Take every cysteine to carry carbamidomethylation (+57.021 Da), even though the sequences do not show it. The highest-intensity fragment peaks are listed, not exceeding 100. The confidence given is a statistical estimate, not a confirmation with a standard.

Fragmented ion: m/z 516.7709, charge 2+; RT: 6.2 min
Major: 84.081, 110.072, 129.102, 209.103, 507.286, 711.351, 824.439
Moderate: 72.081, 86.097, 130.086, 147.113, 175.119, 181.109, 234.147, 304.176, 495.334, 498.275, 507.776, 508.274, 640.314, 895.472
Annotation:
y1 +R	175.119
y6	640.314
y7 +A	711.351
y8 +L	824.439
y9 +A	895.472
b2 +HA	209.103
b3-H2O	304.176
a2	181.109
imm L/I	86.097
imm H	110.072
Proposed sequence: HALAAHGAER, 0.99
Chemical formula: C43H69N17O13; Theoretical neutral mass: 1031.5261 Da; Precursor error: +1.1 ppm; Intensity explained: 61%; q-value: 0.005; Protein match: Histone deacetylase family protein (EHO51_02700, A0A3G8M9K0); Precursor neutral mass: 1031.527 Da

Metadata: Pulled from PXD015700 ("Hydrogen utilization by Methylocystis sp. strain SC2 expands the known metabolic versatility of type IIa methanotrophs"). The sample was prepared from Methylocystis hydrogenophila. Recorded for this sample: strain: SC2; material: cells. enzyme=trypsin. Instrument = Q Exactive.